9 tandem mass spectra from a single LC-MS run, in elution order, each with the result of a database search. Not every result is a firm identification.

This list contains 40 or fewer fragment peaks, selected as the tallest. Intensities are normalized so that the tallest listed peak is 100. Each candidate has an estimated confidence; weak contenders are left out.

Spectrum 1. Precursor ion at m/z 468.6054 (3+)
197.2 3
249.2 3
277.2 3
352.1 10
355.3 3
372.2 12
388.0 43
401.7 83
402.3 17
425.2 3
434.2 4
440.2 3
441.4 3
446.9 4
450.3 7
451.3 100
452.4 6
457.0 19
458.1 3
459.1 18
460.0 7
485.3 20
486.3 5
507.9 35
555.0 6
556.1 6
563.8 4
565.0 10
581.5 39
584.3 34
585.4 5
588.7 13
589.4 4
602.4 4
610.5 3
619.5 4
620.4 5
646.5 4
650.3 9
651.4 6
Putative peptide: EIFLVVTGANK[Carbamidomethyl]R, 0.15; EIFIVVTGANK[Carbamidomethyl]R, 0.15
These differ only by I and L, which have the same mass.
Measured neutral mass: 1402.794 Da
Identified fragments for the first candidate: y6(2+) 352.1, b3-18 372.2, y10(3+) 388.0, y7(2+) or b7(2+) 401.7, y8(2+) 451.3, b9-18(2+) 457.0, b4-18 485.3, b4-18 13C 486.3, y9(2+) 507.9, y10(2+) 581.5, y5-18 or b5-18 584.3

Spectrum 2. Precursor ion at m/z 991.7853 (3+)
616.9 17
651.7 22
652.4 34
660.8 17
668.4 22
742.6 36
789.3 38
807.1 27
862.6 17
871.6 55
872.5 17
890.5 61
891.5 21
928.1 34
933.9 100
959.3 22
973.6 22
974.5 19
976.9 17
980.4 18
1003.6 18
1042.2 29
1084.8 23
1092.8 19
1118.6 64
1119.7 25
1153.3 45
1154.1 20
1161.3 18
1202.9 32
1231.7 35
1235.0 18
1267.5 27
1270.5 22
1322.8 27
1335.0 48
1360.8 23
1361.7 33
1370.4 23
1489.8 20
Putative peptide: SSHQEVHENNSAYEEIDITHFAEASK at M+1, 0.45; SSHQEVHEN[Deamidated]NSAYEEIDITHFAEASK, 0.25; SSHQEVHENN[Deamidated]SAYEEIDITHFAEASK, 0.25
The 1 Da shift has two readings: isotope or deamidation.
Taxon: Staphylococcus aureus
Measured neutral mass: 2972.334 Da (M+1 peak)
Identified fragments for the first candidate: y6 652.4, b12(2+) 660.8, b6 668.4, b13(2+) 742.6, y7 789.3, b14(2+) 807.1, y15(2+) or b15-18(2+) 862.6, b15(2+) 871.6, y8 890.5, y8 13C 891.5, b16(2+) 928.1, y24(3+) 933.9, b17-17(2+) or b17-18(2+) 976.9, y9 1003.6, b18(2+) 1042.2, y19(2+) 1084.8, b19(2+) 1092.8, y10 1118.6, y10 13C 1119.7, y20(2+) 1153.3, b20(2+) 1161.3, y21(2+) 1202.9, y11 1231.7, b21(2+) 1235.0, y22(2+) 1267.5, b22(2+) 1270.5, b23(2+) 1335.0, y12 1360.8, b24(2+) 1370.4, y13 1489.8

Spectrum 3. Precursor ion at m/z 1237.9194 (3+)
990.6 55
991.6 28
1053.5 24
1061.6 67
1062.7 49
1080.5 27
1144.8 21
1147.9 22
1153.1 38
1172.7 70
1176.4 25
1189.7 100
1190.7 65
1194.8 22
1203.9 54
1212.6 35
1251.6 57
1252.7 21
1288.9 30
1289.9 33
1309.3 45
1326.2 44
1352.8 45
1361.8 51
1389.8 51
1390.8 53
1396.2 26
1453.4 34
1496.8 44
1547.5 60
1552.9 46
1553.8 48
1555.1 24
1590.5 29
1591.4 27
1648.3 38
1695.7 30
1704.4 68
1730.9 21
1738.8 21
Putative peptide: VSGSSNSTSNSSRPSTN[Deamidated]SGGGSYYTVQAGDSLSLIASK, 0.70; VSGSSNSTSN[Deamidated]SSRPSTNSGGGSYYTVQAGDSLSLIASK, 0.05
The fragments leave the site open.
Measured neutral mass: 3710.736 Da
Identified fragments for the first candidate: y10 990.6, y10 13C 991.6, y11 1061.6, y11 13C 1062.7, b23(2+) 1080.5, y36(3+) 1176.4, y12 1189.7, y12 13C 1190.7, b25(2+) 1212.6, b13 1251.6, b13 13C 1252.7, y13 1288.9, y26(2+) 1309.3, b27(2+) 1326.2, y27(2+) 1352.8, b28(2+) 1361.8, y14 1389.8, y28(2+) 1396.2, y29(2+) 1453.4, y30(2+) 1496.8, y31(2+) or b32(2+) 1547.5, y15 1552.9, y15 13C 1553.8, b35(2+) 1704.4, b36-18(2+) 1730.9, b18 1738.8

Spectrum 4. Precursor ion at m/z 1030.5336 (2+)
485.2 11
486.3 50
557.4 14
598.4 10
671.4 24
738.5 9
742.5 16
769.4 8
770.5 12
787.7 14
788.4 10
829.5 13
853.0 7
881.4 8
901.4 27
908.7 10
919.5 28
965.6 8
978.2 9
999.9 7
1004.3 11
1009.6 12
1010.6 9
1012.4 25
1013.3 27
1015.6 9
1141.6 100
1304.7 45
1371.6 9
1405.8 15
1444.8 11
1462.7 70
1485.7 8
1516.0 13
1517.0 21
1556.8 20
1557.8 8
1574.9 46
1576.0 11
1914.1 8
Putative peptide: IIEQ[Deamidated]IGTYNPTSANAPEIK, 0.95
Molecular formula: C91H146N22O32
Precursor error: +2.6 ppm
Taxon: Staphylococcus aureus
Measured neutral mass: 2059.053 Da
Identified fragments: b4 485.2, y4 486.3, y5 557.4, b5 598.4, y6 671.4, b7-18 738.5, y7 742.5, y15(2+) 788.4, y8 829.5, y16(2+) 853.0, b8-18 901.4, y17-18(2+) 908.7, b8 919.5, y10-18 1009.6, y10-18 13C 1010.6, b9-18 1015.6, y11 1141.6, y12 1304.7, y13 1405.8, y14-18 1444.8, y14 1462.7, b14-18 1485.7, b15-18 1556.8, b15 1574.9, b18 1914.1

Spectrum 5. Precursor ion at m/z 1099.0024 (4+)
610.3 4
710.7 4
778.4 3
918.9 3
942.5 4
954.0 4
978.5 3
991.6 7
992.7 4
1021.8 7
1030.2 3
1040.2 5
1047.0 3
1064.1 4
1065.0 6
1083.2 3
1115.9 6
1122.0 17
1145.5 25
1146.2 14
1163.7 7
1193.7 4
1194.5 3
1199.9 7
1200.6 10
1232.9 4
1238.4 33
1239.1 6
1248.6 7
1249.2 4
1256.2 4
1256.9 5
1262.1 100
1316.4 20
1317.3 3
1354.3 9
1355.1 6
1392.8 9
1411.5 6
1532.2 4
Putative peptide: SMNNYADYAATQLQYYGLKPDSAEYDGN[Deamidated]GTVWTHYAVSK, 0.45; SMNNYADYAATQLQYYGLKPDSAEYDGNGTVWTHYAVSK at M+1, 0.40
Measured neutral mass: 4391.980 Da
Identified fragments for the first candidate: b5 610.3, y8 991.6, y8 13C 992.7, b9 1030.2, y30(3+) 1122.0, y31(3+) 1145.5, y21(2+) 1163.7, y33(3+) 1238.4, y34(3+) 1262.1, y35(3+) 1316.4, y36(3+) or b36(3+) 1354.3, y27(2+) 1532.2

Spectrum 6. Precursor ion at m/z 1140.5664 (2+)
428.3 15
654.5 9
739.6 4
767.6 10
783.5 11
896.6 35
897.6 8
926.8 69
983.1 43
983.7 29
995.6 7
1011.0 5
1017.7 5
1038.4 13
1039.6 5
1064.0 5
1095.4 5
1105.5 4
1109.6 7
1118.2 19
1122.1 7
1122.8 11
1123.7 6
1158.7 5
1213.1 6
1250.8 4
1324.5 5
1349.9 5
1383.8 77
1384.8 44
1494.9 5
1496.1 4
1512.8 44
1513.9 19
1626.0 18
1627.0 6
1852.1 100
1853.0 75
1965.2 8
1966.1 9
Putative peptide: WQIPEIEPQYVLEYQESK at M+1, 0.90; WQ[Deamidated]IPEIEPQYVLEYQESK, 0.05
The 1 Da shift has two readings: isotope or deamidation.
Molecular formula: C106H155N23O33
Taxon: Staphylococcus aureus
Measured neutral mass: 2279.118 Da (M+1 peak)
Identified fragments for the first candidate: b3 428.3, y5 or b5 654.5, a6 739.6, b6 767.6, y6 783.5, y7 or b7 896.6, y15(2+) 926.8, y16(2+) 983.1, y8 995.6, y17-18(2+) 1038.4, y9 1158.7, y11 1383.8, y11 13C 1384.8, y12-18 1494.9, y12-18 13C 1496.1, y12 1512.8, y12 13C 1513.9, b13 or y13 1626.0, y15 1852.1, y15 13C 1853.0, y16 1965.2, y16 13C 1966.1

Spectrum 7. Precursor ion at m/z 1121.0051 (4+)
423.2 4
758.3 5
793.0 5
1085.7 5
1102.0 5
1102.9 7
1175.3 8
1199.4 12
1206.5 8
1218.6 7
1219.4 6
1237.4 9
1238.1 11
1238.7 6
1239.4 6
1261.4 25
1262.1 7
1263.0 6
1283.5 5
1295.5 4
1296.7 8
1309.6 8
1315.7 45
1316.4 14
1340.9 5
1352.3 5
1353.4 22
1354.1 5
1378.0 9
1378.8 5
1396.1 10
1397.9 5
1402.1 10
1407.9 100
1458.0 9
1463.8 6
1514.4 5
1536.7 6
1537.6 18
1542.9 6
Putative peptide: MQYLYADGDNHVFMDNESFEQTELSSDYLKEELN[Deamidated]YLK at M+1, 0.35; MQYLYADGDNHVFMDNESFEQTELSSDYLKEELNYLK at M+2, 0.30; MQYLYADGDNHVFMDN[Deamidated]ESFEQTELSSDYLKEELNYLK at M+1, 0.10; MQYLYADGDN[Deamidated]HVFMDNESFEQTELSSDYLKEELNYLK at M+1, 0.05
The 1 Da shift has two readings: isotope or deamidation.
Taxon: Staphylococcus aureus
Measured neutral mass: 4479.991 Da (M+1 peak)
Identified fragments for the first candidate: y18(2+) 1102.0, y30(3+) 1199.4, y20(2+) 1219.4, y32(3+) 1261.4, y21(2+) 1283.5, y10-17 1296.7, y33(3+) 1315.7, y22(2+) 1340.9, b34(3+) or y34(3+) 1353.4, y35(3+) or b35(3+) 1407.9, y24(2+) 1463.8, b13-18 1536.7, y25(2+) or b13-17 1537.6

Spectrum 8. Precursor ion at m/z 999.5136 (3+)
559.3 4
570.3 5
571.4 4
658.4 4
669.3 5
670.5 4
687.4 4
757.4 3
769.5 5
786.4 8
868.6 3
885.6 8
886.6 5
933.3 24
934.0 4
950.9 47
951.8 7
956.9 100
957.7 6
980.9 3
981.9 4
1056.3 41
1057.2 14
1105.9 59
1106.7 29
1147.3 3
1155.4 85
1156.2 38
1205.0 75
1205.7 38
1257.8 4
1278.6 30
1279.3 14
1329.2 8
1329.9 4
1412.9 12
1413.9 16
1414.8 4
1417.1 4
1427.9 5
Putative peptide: GAPNTFVVVDMPIGAVGISMTQDLN[Deamidated]HALK, 0.40; GAPNTFVVVDMPIGAVGISMTQ[Deamidated]DLNHALK, 0.20
The fragments leave the site open.
Measured neutral mass: 2995.519 Da
Identified fragments for the first candidate: b6-18 570.3, b7-18 669.3, b7 687.4, b8-17 769.5, b8 786.4, b9-17 868.6, b9 885.6, b9 13C 886.6, y18(2+) 933.3, y27(3+) 956.9, y20(2+) 1056.3, y21(2+) 1105.9, y22(2+) 1155.4, y23(2+) 1205.0, y24(2+) 1278.6, y25(2+) 1329.2

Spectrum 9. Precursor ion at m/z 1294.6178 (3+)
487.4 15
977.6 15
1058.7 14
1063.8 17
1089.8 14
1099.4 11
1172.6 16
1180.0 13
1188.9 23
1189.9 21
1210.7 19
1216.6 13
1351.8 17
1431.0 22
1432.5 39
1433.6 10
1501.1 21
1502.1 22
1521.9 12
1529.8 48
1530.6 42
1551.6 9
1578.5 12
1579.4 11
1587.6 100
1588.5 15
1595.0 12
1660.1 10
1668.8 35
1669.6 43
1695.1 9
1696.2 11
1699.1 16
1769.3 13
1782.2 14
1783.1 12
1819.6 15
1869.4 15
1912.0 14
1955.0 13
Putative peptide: AFQSLYNGHYNQDFATIESTYELSQ[Deamidated]EELDKIVK, 0.65
Measured neutral mass: 3880.832 Da
Identified fragments: y4 487.4, y18(2+) 1063.8, y19(2+) 1099.4, y20(2+) or y10-17 1172.6, y24(2+) 1432.5, y25(2+) 1501.1, y26(2+) 1529.8, y13 1595.0, y14 1696.2, y16 1912.0

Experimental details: In terms of species, the sample is from Staphylococcus aureus subsp. aureus str. Newman. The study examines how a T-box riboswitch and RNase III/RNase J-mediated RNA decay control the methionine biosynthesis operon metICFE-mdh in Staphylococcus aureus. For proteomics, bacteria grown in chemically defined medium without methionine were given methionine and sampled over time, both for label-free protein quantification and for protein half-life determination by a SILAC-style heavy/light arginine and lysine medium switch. The sample: strain: Newman; material: cells; medium: chemically defined medium without methionine; treatment: methionine addition after methionine deprivation; dose: 10 mM methionine; time: 240 min after methionine addition; method: Orbitrap Elite, label-free. Digested with trypsin. Acquired with CID fragmentation. Fragment masses are of low resolution, good to about 0.5 m/z.